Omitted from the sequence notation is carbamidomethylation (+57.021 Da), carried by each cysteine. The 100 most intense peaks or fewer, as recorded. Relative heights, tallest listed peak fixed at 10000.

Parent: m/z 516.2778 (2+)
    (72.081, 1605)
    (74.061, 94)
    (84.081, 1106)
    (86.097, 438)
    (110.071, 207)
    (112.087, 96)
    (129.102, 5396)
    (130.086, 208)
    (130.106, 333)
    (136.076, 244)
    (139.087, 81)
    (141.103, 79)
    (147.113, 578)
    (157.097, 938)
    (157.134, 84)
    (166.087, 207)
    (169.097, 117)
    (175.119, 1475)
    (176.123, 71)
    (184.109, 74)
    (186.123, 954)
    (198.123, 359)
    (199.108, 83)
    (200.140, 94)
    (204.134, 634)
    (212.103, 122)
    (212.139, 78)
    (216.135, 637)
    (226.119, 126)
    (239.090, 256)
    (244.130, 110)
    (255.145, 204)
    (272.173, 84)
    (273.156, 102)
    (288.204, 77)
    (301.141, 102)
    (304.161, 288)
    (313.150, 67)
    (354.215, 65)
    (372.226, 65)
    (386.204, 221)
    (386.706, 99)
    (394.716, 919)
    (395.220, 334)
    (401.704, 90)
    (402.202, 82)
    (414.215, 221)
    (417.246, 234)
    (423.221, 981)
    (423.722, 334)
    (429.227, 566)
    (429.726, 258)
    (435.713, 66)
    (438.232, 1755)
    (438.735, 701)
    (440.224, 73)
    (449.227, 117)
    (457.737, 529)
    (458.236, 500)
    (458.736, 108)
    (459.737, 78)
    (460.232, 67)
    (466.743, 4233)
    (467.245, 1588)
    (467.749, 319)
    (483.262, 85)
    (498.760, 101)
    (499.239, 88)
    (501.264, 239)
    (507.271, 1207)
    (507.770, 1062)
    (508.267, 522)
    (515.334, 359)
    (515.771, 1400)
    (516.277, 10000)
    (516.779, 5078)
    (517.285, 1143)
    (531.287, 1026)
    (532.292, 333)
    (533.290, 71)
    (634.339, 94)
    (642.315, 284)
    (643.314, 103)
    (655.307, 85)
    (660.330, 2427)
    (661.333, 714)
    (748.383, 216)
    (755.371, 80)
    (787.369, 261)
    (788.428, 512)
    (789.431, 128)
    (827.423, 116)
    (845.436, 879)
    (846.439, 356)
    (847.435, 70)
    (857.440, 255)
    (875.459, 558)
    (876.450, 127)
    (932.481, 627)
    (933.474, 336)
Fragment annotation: 72.08 [immonium V], 84.08 [immonium K-NH3], 86.10 [immonium L/I], 112.09 [immonium R-NH3], 129.10 [a2], 130.11 [a2 iso1], 139.09 [b2-H2O], 157.10 [b2], 175.12 [y1], 176.12 [y1 iso1], 216.14 [a3], 226.12 [b3-H2O], 244.13 [b3], 255.15 [int(GSK-H2O)], 273.16 [int(GSK)], 304.16 [y2], 354.22 [b4-H2O], 372.23 [b4], 386.20 [y6-NH3^2], 386.71 [y6-NH3^2 iso1], 394.72 [y6^2], 395.22 [y6^2 iso1], 417.25 [y3], 429.23 [b8^2], 429.73 [b8^2 iso1], 438.23 [y7^2], 438.74 [y7^2 iso1], 457.74 [y8-H2O^2], 458.24 [y8-H2O^2 iso1], 458.74 [y8-H2O^2 iso2], 466.74 [y8^2], 467.25 [y8^2 iso1], 467.75 [y8^2 iso2], 483.26 [b5-H2O], 501.26 [b5], 507.27 [prec-H2O^2], 507.77 [prec-H2O^2 iso1], 516.28 [prec^2], 516.78 [prec^2 iso1], 517.29 [prec^2 iso2], 531.29 [y4], 532.29 [y4 iso1], 533.29 [y4 iso2], 642.32 [y5-H2O], 643.31 [y5-H2O iso1], 660.33 [y5], 661.33 [y5 iso1], 788.43 [y6], 789.43 [y6 iso1], 857.44 [b8], 875.46 [y7], 932.48 [y8]
Plausible peptides:
  VGSKENLER	near certain
Elemental formula: C42H74N14O16
Precursor mass error: +0.3 ppm
Intensity explained: 81%
Bond coverage: 8 of 8
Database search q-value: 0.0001
Order taken from the database: none

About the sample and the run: Proteolytic enzyme: trypsin.